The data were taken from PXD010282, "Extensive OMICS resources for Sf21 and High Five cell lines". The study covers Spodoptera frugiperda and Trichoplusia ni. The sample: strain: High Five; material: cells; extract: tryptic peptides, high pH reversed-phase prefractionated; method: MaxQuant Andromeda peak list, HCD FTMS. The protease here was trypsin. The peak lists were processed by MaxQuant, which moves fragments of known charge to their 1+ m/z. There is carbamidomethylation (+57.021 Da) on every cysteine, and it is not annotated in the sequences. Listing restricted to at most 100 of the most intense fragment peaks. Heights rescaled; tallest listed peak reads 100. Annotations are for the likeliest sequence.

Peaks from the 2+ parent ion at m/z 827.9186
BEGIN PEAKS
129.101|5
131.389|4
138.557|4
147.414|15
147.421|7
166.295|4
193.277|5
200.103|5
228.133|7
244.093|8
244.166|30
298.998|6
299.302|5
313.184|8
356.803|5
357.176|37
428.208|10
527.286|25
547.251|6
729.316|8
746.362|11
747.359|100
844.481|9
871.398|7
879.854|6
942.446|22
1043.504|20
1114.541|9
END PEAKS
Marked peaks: 244.17 is y2 +PK; 527.29 is y5 +PAD; 1043.50 is y10; 1114.54 is y11 +A; 228.13 is b2 +IN; 357.18 is b3 +E; 129.10 is y1-H2O
ID: INELAAATSQEPADPK
Certainty: 0.90
PTMs: none
Mass error: +1.0 ppm
Explained intensity: 34%
Bonds covered: 6 of 15
Neutral mass: 1653.823 Da
Residues whose order the peaks leave open: I1-N2, L4-A5, A7-E11, P12-D14, P15-K16